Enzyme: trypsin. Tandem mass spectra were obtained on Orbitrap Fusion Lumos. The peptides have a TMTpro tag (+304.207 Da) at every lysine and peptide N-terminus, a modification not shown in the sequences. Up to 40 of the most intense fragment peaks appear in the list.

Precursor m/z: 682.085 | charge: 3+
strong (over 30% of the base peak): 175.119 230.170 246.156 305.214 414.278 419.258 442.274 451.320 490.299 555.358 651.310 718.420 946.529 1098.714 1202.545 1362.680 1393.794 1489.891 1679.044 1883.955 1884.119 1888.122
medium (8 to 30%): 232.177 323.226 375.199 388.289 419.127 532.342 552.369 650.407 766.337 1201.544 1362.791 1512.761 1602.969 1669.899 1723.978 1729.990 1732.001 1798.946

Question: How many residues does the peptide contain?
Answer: 9 amino acid residues.

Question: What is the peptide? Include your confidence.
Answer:
1. HIYIDKNTK	0.99

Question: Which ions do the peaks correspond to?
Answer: {"y1": 451.320, "y2": 552.369, "y4": 1098.714, "y7": 1489.891, "y8": 1602.969, "b1": 442.274, "b2": 555.358, "b3": 718.420, "b5": 946.529, "a1": 414.278, "tag ion": 305.214}

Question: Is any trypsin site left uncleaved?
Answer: The peptide has 1, after K6.